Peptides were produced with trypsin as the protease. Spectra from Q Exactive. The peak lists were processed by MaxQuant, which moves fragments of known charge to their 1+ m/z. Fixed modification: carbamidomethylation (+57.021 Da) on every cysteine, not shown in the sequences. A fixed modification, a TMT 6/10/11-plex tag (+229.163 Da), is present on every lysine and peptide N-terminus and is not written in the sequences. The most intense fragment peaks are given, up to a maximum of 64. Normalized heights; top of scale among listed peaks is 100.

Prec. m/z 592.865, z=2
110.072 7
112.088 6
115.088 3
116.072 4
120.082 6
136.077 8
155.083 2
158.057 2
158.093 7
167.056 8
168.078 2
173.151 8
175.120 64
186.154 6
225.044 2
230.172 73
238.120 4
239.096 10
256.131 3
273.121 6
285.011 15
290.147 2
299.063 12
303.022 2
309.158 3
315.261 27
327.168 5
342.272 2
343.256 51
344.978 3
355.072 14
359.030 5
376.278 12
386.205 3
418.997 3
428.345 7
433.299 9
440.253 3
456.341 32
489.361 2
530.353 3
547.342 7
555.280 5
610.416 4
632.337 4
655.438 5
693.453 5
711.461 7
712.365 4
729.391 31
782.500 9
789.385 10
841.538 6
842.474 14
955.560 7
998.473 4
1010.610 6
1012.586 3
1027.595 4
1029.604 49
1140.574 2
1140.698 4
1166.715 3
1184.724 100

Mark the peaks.
112.088 -> imm(R-NH3), 158.093 -> y1-NH3, 175.120 -> y1, 230.172 -> intact tag, 238.120 -> PGT-H2O internal, 256.131 -> PGT internal, 273.121 -> y2-NH3, 290.147 -> y2, 315.261 -> a1, 327.168 -> PGTA internal, 343.256 -> b1, 386.205 -> y3-NH3, 428.345 -> a2, 440.253 -> PGTAL internal, 456.341 -> b2, 555.280 -> PGTALD internal, 610.416 -> b4, 632.337 -> y6, 693.453 -> b5-H2O, 711.461 -> b5, 712.365 -> y7-NH3, 729.391 -> y7, 782.500 -> b6, 842.474 -> y8, 1010.610 -> b8, 1184.724 -> precursor

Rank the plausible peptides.
LLPGTALDR
Assignment confidence: secure

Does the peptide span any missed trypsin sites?
Zero.

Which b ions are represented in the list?
b1, b2, b4, b5, b6 and b8.